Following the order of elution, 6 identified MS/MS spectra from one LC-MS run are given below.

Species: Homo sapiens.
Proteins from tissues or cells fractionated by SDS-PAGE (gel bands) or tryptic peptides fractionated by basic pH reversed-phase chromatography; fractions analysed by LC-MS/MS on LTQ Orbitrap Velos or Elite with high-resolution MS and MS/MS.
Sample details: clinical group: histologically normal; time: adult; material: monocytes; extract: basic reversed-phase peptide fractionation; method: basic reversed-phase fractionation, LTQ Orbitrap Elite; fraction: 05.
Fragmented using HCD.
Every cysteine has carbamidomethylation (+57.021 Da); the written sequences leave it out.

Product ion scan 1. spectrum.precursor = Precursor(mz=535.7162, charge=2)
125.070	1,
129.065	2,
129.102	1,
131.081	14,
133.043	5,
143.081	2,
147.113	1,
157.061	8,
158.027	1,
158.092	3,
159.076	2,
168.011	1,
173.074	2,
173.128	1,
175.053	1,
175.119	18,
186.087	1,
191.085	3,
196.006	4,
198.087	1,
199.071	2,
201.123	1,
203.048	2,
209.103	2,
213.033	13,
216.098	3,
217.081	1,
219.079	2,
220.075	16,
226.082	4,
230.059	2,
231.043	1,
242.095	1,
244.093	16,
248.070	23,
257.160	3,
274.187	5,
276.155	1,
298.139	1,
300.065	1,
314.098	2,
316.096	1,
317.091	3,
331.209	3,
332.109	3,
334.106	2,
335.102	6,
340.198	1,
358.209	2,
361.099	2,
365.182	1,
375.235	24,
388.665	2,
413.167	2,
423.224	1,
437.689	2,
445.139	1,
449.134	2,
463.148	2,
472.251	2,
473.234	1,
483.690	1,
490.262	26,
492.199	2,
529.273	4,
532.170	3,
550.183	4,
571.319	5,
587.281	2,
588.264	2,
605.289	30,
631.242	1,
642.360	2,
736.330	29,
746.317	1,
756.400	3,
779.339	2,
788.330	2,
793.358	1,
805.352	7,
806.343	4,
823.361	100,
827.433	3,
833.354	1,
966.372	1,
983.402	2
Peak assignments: y7 823.361 | y5 605.289 | y6 736.330 | y4 490.262 | y3 375.235 | b2 248.070 | y1 175.119 | a2 220.075 | y7-H2O 805.352 | b3 335.102 | imm C(cam) 133.043 | y2 274.187 | y7-NH3 806.343 | b3-H2O 317.091 | y2-NH3 257.160 | int. SM-CO 191.085 | int. DDT 332.109 | y1-NH3 158.092 | int. DDT-H2O 314.098 | y5-H2O 587.281 | int. SMDD 449.134 | b2-H2O 230.059 | int. DT-H2O 199.071 | y3-NH3 358.209 | y8^2+ 492.199 | int. SMD 334.106 | int. SM 219.079 | int. MDDT 463.148 | y4-H2O 472.251 | y5-NH3 588.264 | int. TV 201.123 | int. TV-CO 173.128 | y4-NH3 473.234 | y8-NH3^2+ 483.690 | int. SMD-H2O 316.096 | y8-NH3 966.372 | int. DT 217.081
Proposed peptide: SCSMDDTVR, probability 99%
Monoisotopic mass: 1069.4168 Da; Matched intensity: 71%

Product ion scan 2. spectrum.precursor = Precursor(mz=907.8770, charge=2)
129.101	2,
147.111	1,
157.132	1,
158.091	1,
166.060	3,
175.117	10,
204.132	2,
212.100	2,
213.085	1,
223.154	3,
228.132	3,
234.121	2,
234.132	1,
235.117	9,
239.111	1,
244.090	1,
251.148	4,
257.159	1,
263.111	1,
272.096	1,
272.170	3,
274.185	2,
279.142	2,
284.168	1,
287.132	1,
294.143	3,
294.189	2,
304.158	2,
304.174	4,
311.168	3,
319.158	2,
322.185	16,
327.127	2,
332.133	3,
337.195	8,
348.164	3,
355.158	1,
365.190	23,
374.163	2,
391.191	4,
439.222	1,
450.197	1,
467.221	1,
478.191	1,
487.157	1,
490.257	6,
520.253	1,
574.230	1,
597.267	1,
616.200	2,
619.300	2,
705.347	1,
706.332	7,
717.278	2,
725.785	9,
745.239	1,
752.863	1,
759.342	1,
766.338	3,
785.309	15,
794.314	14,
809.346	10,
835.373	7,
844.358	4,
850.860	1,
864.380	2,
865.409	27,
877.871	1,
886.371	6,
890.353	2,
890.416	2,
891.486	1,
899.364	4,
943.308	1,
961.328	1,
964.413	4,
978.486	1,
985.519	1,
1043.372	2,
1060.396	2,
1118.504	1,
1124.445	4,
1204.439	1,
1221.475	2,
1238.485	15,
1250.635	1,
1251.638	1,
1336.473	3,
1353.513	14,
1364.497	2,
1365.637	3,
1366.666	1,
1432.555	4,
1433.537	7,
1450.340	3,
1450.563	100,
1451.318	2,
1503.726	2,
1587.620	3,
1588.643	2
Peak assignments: y12 1450.563 | b3 365.190 | y10 1238.485 | y13-H2O^2+ 785.309 | y13^2+ 794.314 | y11 1353.513 | y1 175.117 | y12^2+ 725.785 | int. HP 235.117 | a3 337.195 | y12-NH3 1433.537 | y6 706.332 | y7 835.373 | y4 490.257 | y9 1124.445 | y12-H2O 1432.555 | int. IH 251.148 | precursor-NH3^2+ 899.364 | y8 964.413 | y3 391.191 | y13 1587.620 | int. IH-CO 223.154 | b2 228.132 | y11-NH3 1336.473 | y12-NH3^2+ 717.278 | y2 304.158 | int. PDN 327.127 | y5 619.300 | y3-NH3 374.163 | int. PDNCE 616.200 | int. PD 213.085 | y2-NH3 287.132 | y1-NH3 158.091 | int. PDNCEE 745.239 | y14^2+ 850.860 | int. PDNC 487.157
Proposed peptide: [Carbamyl]-AIHPDNCEESEVSER, probability 90%
Monoisotopic mass: 1813.7537 Da; Matched intensity: 64%

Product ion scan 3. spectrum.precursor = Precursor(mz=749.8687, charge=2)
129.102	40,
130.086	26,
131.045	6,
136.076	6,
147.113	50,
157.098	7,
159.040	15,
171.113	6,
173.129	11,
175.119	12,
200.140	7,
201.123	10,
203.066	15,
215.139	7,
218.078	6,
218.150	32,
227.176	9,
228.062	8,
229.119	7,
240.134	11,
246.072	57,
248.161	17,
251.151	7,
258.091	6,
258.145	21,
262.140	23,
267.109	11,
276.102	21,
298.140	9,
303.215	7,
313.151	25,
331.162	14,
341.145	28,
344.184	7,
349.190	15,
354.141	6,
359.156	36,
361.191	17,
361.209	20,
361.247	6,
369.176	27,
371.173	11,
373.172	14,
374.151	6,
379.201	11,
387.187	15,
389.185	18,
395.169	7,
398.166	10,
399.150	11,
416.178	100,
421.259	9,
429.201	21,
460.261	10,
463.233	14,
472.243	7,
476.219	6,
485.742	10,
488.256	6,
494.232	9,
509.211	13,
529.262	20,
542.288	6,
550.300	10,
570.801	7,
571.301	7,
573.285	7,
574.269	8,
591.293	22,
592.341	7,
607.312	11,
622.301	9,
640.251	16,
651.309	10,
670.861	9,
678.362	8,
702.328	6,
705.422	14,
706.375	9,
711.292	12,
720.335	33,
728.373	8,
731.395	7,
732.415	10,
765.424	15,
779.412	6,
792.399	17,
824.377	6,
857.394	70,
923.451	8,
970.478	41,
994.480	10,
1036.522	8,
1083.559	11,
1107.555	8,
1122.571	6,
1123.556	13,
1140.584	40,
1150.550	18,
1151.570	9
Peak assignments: b4 416.178 | y7 857.394 | b2 246.072 | y1 147.113 | y8 970.478 | y10 1140.584 | y1-H2O 129.102 | b3 359.156 | y6 720.335 | y2 218.150 | b3-H2O 341.145 | y1-NH3 130.086 | y5 591.293 | int. SLG 258.145 | y7^2+ 429.201 | b5 529.262 | b10 1150.550 | y3 349.190 | b1 159.040 | y4 463.233 | a3 331.162 | int. HEQN 509.211 | y10-NH3 1123.556 | y9 1083.559 | int. HE 267.109 | int. SLG-H2O 240.134 | b4-H2O 398.166 | y8^2+ 485.742 | y2-NH3 201.123 | int. GLLH 421.259 | int. LL 227.176 | b2-H2O 228.062 | y5-NH3 574.269 | int. LH 251.151 | y10^2+ M+1 571.301 | y10^2+ 570.801 | y2-H2O 200.140 | int. HEQ 395.169 | y6-H2O 702.328 | b7 779.412 | a2 218.078 | a1 131.045 | y10-H2O 1122.571 | int. QNM 374.151 | y9^2+ 542.288 | int. LG 171.113
Proposed peptide: [Carbamyl]-DSLGLLHEQNMAK, probability 99%
Monoisotopic mass: 1497.7246 Da; Matched intensity: 61%

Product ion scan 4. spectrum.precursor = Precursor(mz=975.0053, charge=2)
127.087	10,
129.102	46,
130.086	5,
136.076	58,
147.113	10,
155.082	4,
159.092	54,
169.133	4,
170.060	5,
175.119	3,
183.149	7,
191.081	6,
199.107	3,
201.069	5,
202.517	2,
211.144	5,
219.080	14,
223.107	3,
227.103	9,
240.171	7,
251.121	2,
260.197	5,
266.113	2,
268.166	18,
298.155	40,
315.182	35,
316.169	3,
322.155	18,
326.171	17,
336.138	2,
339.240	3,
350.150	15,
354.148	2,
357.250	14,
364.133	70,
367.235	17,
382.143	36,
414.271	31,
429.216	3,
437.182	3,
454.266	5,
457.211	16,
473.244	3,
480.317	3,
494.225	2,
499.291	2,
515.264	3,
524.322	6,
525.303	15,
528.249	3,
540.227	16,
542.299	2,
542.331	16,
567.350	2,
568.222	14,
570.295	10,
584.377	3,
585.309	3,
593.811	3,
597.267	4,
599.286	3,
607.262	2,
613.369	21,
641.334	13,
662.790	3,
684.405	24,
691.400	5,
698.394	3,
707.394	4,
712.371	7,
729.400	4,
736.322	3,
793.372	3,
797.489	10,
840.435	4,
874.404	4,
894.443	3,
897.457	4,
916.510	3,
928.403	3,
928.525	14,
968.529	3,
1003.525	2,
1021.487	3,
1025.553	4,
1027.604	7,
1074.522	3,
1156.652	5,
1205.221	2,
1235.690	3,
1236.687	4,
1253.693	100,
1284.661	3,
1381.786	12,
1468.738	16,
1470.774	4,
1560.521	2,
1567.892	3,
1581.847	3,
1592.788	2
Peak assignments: y12 1253.693 | b3-H2O 364.133 | imm Y 136.076 | imm W 159.092 | y1-H2O 129.102 | b3 382.143 | int. WK 315.182 | y4 414.271 | y7 684.405 | y6 613.369 | int. YW-CO 322.155 | int. GPL 268.166 | int. PEV 326.171 | int. PEVM 457.211 | y5 542.331 | a4 540.227 | int. YW 350.150 | y5-NH3 525.303 | y9 928.525 | b2 219.080 | y3 357.250 | b4 568.222 | int. PEVMIA 641.334 | y13 1381.786 | y1 147.113 | int. PEVMI 570.295 | int. GP-CO 127.087 | y8 797.489 | int. PE 227.103 | y10 1027.604 | int. PL-CO 183.149 | y1-NH3 130.086 | b2-H2O 201.069 | int. PL 211.144 | int. KPEV 454.266 | y11 1156.652 | y2 260.197 | y13^2+ 691.400 | int. GP 155.082 | b6 793.372 | y3-H2O 339.240 | int. SYW 437.182 | int. EVMI 473.244 | y12-H2O 1235.690 | b8 1021.487 | int. MIA 316.169 | int. PE-CO 199.107 | a3 354.148
Proposed peptide: MSYWKPEVMIAAQGPLK, probability 99%
Monoisotopic mass: 1947.9951 Da; Matched intensity: 78%

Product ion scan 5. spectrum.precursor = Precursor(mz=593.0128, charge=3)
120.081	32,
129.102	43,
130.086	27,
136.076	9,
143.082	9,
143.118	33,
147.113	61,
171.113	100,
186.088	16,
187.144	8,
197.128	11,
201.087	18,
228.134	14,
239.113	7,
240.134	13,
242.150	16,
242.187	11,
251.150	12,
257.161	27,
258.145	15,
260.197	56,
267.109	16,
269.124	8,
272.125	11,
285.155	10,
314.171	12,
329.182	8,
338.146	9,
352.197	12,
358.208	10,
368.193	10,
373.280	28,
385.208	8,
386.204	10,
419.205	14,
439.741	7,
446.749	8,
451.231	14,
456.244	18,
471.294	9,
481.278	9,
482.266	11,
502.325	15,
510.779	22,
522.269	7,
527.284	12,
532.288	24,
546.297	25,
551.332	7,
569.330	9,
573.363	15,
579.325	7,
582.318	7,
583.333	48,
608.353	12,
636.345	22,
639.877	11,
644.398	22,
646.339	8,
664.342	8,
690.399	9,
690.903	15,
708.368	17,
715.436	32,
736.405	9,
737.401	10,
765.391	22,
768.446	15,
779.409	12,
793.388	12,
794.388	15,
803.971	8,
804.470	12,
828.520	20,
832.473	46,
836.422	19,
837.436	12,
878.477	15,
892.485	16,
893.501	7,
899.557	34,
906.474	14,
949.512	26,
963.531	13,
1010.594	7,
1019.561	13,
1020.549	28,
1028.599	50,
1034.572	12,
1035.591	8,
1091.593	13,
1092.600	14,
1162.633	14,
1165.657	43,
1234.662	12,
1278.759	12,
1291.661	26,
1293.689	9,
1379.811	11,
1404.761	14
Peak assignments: b2 171.113 | y1 147.113 | y2 260.197 | y10 1028.599 | y11^2+ 583.333 | y17^2+ 832.473 | y1-H2O 129.102 | y11 1165.657 | y9 899.557 | a2 143.118 | y7 715.436 | y3 373.280 | y1-NH3 130.086 | b10 949.512 | y6 644.398 | y8 828.520 | int. EA 201.087 | b3 242.150 | int. GAG 186.088 | int. HE 267.109 | y15^2+ 768.446 | y13^2+ M+1 690.903 | int. GVT 258.145 | y5 573.363 | b9 878.477 | y4 502.325 | b15 1404.761 | int. LHEA 451.231 | int. AGV 228.134 | int. GVT-H2O 240.134 | int. TLH 352.197 | int. LH 251.150 | int. EAL 314.171 | int. AAE 272.125 | y12^2+ 639.877 | y2-H2O 242.187 | int. GAGV 285.155 | b6-H2O 481.278 | y13^2+ 690.399 | int. AA 143.082 | int. HEA 338.146 | int. AGVT 329.182 | int. EALA 385.208 | y3^2+ 187.144 | b9^2+ 439.741 | y10-H2O 1010.594 | int. HE-CO 239.113
Proposed peptide: IGAGVTLHEALAAAELLK, probability 99%
Monoisotopic mass: 1776.0145 Da; Matched intensity: 59%

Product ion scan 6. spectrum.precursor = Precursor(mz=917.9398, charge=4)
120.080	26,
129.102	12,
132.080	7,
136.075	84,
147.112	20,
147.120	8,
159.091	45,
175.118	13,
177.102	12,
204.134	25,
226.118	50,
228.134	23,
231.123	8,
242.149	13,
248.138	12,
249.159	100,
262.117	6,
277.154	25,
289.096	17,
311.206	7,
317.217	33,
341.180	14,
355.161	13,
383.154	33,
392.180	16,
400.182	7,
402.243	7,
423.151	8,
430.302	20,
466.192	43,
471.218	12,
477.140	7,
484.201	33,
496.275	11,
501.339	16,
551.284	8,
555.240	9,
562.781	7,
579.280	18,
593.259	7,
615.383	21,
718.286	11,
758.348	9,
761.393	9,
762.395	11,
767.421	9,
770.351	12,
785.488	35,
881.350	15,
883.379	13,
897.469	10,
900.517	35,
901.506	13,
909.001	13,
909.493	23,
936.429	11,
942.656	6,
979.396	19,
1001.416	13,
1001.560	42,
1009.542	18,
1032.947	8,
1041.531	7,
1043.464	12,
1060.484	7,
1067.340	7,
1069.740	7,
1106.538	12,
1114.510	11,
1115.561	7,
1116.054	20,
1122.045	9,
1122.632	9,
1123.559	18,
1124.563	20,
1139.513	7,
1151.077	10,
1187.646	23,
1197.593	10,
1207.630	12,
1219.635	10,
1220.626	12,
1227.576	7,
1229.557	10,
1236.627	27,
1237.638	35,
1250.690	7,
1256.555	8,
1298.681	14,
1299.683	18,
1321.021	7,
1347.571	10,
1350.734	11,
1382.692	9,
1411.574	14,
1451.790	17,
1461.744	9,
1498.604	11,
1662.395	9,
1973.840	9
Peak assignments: a2 249.159 | imm Y 136.075 | imm W 159.091 | y10 1001.560 | y8 785.488 | y9 900.517 | y3 317.217 | imm F 120.080 | y2 204.134 | b2 277.154 | y11 1187.646 | y6 615.383 | y4 430.302 | y1 147.112 | y5 501.339 | b3 392.180 | b7 881.350 | int. PDK 341.180 | y1-H2O 129.102 | y19-H2O^2+ 1106.538 | y21^2+ 1207.630 | int. PDKHEY 770.351 | y20^2+ 1151.077 | b5 593.259 | int. DGLN 400.182 | int. DSNC 477.140 | y19^2+ 1115.561
Proposed peptide: LYDSNCQLNFIAPDKHEYCIWTDGLNALLGK, probability 99%
Monoisotopic mass: 3667.7439 Da; Matched intensity: 41%